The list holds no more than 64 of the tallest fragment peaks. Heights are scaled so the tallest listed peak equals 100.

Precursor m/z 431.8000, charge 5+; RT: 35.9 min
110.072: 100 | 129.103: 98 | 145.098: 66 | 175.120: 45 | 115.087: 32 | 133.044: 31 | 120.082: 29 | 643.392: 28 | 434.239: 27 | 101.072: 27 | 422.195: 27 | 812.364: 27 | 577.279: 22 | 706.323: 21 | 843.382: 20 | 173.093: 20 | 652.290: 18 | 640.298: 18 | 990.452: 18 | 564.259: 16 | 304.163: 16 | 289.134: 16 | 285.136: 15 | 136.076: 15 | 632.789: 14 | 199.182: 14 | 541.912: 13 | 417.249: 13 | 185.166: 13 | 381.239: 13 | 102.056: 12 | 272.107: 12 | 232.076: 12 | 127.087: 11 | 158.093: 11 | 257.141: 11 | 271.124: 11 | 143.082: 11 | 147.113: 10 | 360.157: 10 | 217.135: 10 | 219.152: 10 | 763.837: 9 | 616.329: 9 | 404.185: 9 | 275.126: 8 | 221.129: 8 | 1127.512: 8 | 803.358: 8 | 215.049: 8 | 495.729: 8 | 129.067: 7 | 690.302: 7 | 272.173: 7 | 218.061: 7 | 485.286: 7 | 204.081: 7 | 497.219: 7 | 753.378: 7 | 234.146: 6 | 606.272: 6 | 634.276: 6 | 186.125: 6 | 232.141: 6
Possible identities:
1. TAAC(+57.02)KPFDHHFHEC(+57.02)IER: 0.99
Modifications: carbamidomethylation on C4 and carbamidomethylation on C14 | Chemical formula: C93H135N29O27S2 | Calculated monoisotopic mass: 2153.9524 Da | Mass error: +5.2 ppm | Backbone bonds with an ion: 13 of 16 | Protein match: Cytochrome b-c1 complex subunit 6, mitochondrial (QCR6, A0A1D8PJT8) | Protein positions: 76-92 | Organism: Candida albicans | Observed mass: 2153.964 Da | Order not fixed by the main ion series: T1-A2, A3-K5
Assignments: 102.056 (imm(E)); 110.072 (imm(H)); 115.087 (int(AA-CO)); 120.082 (imm(F)); 133.044 (imm(C(cam))); 143.082 (int(AA)); 145.098 (a2); 158.093 (y1-NH3); 173.093 (b2); 175.120 (y1); 204.081 (int(AC(+57.02)-CO)); 232.076 (int(AC(+57.02))); 257.141 (int(HF-CO)); 275.126 (int(HH)); 285.136 (int(HF)); 289.134 (int(C(+57.02)K)); 304.163 (y2); 360.157 (int(PFD)); 417.249 (y3); 422.195 (y6++); 495.729 (y7++); 497.219 (int(PFDH)); 541.912 (y12+++); 564.259 (y8++); 577.279 (y4); 632.789 (y9++); 634.276 (int(PFDHH)); 690.302 (y10++); 706.323 (y5); 763.837 (y11++); 803.358 (y12-H2O++); 812.364 (y12++); 843.382 (y6); 990.452 (y7); 1127.512 (y8)

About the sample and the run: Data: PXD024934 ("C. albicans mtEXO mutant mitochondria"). Material from Candida albicans was analysed. The proteins were cleaved with trypsin. Tandem mass spectra were obtained on LTQ Orbitrap Elite by means of HCD fragmentation.